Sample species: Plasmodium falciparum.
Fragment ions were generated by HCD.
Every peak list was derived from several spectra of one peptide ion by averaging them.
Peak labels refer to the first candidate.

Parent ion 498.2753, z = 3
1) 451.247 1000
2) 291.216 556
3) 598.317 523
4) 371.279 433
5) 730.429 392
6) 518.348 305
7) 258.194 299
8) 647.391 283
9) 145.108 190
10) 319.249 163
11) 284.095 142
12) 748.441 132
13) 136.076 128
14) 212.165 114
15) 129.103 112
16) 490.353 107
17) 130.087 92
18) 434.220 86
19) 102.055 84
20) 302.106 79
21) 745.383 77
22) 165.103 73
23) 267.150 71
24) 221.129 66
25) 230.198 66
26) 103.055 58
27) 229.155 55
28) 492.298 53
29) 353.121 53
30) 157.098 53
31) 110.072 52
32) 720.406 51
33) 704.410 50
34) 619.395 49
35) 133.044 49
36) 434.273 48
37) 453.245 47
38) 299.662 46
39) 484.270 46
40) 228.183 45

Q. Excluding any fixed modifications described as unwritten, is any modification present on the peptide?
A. Yes. Reportable: an iTRAQ 4-plex tag on the N-terminus, carbamidomethylation on C8 and an iTRAQ 4-plex tag on K9.

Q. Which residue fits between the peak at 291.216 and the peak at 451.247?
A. Taking the difference yields 160.031, in agreement with cysteine (C) with carbamidomethylation, residue mass 160.031.

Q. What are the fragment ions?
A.
imm. E	102.055
imm. C(cam)	133.044
tag ion	145.108
a1	230.198
b1	258.194
y1	291.216
y3(2+)	299.662
b2	371.279
y2-17	434.220
y2	451.247
a3	490.353
b3	518.348
y3	598.317
a4	619.395
b4	647.391
b5-18	730.429
y4	745.383
b5	748.441

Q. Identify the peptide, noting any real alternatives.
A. (+144.10)-LIFETFFC(+57.02)K(+144.10)
Confidence in the match: confident

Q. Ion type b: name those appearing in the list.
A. b1, b2, b3, b4 and b5.

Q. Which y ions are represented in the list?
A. y1, y2, y3 and y4.

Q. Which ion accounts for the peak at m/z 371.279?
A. m/z 371.279 is labelled b2, which refers to the first 2 residues (LI), charge 1+.